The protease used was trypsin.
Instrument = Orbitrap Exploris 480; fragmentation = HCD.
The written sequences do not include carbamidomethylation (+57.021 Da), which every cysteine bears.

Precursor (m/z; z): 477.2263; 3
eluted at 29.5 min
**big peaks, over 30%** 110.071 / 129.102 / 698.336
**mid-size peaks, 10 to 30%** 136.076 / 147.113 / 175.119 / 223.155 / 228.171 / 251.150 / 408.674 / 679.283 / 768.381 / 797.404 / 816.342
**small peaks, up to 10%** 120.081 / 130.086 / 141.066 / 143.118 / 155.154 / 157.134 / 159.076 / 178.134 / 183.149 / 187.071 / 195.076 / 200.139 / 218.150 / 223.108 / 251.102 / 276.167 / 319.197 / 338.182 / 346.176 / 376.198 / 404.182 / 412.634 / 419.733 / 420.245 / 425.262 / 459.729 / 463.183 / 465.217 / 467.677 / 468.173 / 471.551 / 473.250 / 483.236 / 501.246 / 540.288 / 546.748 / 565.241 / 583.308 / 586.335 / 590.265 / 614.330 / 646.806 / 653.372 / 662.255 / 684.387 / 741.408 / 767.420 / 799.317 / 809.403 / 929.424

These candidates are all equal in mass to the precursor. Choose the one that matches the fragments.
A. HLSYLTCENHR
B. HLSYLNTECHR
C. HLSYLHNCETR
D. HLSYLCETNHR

C = HLSYLHNCETR. How many b and y ions match? 12 for A, 12 for B, 16 for C and 12 for D.

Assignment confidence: 99%
Assignments:
m/z 110.071: immonium H
m/z 136.076: immonium Y
m/z 175.119: y1
m/z 223.108: internal SY-CO
m/z 223.155: a2
m/z 251.102: internal SY
m/z 251.150: b2
m/z 276.167: y2
m/z 338.182: b3
m/z 376.198: b6²⁺
m/z 408.674: y6²⁺
m/z 465.217: y7²⁺
m/z 471.551: p-NH3³⁺
m/z 473.250: a4
m/z 483.236: b4-H2O
m/z 501.246: b4
m/z 546.748: y8²⁺
m/z 565.241: y4
m/z 586.335: a5
m/z 590.265: y9²⁺
m/z 614.330: b5
m/z 646.806: y10²⁺
m/z 662.255: y5-NH3
m/z 679.283: y5
m/z 799.317: y6-NH3
m/z 816.342: y6
m/z 929.424: y7